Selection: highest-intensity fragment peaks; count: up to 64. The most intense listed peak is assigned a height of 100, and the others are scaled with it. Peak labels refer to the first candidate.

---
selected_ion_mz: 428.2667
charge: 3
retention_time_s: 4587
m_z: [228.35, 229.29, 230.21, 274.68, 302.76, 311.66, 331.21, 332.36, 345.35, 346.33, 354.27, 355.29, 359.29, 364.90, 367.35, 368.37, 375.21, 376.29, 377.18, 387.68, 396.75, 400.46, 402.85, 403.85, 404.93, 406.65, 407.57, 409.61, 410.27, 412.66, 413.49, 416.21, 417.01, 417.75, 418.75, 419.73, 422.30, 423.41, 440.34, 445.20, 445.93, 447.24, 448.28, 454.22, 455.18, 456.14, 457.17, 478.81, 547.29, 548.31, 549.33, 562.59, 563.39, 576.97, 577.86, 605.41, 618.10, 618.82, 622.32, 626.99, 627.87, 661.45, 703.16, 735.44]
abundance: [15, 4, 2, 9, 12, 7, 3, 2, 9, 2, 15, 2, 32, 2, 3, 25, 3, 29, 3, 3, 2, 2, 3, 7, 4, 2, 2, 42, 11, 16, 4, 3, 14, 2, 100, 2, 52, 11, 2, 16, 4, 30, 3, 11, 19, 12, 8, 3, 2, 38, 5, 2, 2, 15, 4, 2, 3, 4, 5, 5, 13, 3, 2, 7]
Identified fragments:
376.29	y1 +K[TMT6plex]
447.24	y2 +A
548.31	y3 +T
274.68	y3^2
661.45	y4 +I
331.21	y4^2
367.35	b1 +[TMT6plex]-H
622.32	b4 +GPT
735.44	b5 +I
368.37	b5^2
418.75	b6^2 +T
454.22	b7^2 +A
302.76	b4-H2O^2
445.20	b7-H2O^2
359.29	b5-H2O^2 or y1-NH3
422.30	parent-H2O^3
377.18	y1 isotope
448.28	y2 isotope
549.33	y3 isotope
Plausible peptides:
1) [TMT6plex]-HGPTITAK[TMT6plex] (0.99)
Chemical formula: C52[13C]8H101N13[15N]2O15
Monoisotopic mass: 1281.7811 Da
Precursor mass error: -2.2 ppm
Share of listed intensity explained: 57%
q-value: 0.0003
From protein: Protein AMBP (Ambp, Q64240)
Residues: 141-148
Residues whose order the peaks leave open: G2-T4

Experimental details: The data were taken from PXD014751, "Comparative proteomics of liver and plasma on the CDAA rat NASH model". The biological material was derived from Rattus norvegicus. Digested with trypsin. Run on Orbitrap Fusion Lumos, fragmented with CID. Expect fragment mass errors of up to 0.5 m/z.